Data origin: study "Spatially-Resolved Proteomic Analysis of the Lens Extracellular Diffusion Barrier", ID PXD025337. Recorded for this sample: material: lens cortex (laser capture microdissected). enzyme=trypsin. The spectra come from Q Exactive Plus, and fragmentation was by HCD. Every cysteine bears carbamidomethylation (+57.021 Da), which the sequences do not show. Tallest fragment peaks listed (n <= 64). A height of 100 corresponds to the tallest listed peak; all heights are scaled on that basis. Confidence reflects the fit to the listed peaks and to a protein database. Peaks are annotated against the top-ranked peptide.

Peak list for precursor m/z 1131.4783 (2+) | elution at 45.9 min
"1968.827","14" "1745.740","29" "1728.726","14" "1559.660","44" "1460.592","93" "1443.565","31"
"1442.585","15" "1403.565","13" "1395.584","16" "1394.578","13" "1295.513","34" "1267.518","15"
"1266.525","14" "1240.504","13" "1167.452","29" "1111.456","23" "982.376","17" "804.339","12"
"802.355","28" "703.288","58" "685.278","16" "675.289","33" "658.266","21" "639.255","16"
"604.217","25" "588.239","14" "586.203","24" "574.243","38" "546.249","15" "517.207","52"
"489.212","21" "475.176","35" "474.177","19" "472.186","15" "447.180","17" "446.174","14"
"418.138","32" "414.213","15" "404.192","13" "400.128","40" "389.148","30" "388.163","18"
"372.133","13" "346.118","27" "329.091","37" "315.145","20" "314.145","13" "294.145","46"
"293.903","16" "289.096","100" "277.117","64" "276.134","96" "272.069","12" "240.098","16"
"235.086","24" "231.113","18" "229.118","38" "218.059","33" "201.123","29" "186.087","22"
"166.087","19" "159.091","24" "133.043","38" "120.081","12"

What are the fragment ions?
y(1) +F = 166.087 | y(2) +Q = 294.145 | y(5) +CGQ = 639.255 | y(9) = 1111.456 | y(10) +E = 1240.504 | y(11) +Y = 1403.565 | y(12) +G = 1460.592 | y(13) +V = 1559.660 | y(14) +W = 1745.740 | b(2) +VE = 229.118 | b(3) +C = 389.148 | b(4) +G = 446.174 | b(5) +A = 517.207 | b(6) +W = 703.288 | b(7) +V = 802.355 | y(2)-H2O = 276.134 | y(2)-NH3 = 277.117 | y(3)-H2O = 404.192 | y(12)-H2O = 1442.585 | y(12)-NH3 = 1443.565 | y(14)-NH3 = 1728.726 | b(6)-H2O = 685.278 | a(2) = 201.123 | a(5) = 489.212 | a(6) = 675.289 | int(GQ) = 186.087 | int(CG) = 218.059 | int(CGA) = 289.096 | int(GQQ) = 314.145 | int(GAW) = 315.145 | int(CGQ) = 346.118 | int(GAWV) = 414.213 | int(ECGA) = 418.138 | int(CGQQ) = 474.177 | int(CGAW) = 475.176 | imm. F = 120.081 | imm. C(cam) = 133.043 | imm. W = 159.091

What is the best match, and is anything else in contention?
VECGAWVGYEHTSFCGQQF
Conf.: confident, 99%
Lower-ranked matches: n/a

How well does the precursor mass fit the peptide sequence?
Referenced to the computed m/z of 1131.4726, the error is +5.0 ppm.

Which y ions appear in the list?
y1, y2, y5, y9, y10, y11, y12, y13 and y14.

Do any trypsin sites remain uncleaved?
Zero missed sites.

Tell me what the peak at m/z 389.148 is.
The ion b(3) accounts for m/z 389.148: the first 3 residues (VEC), charge 1+.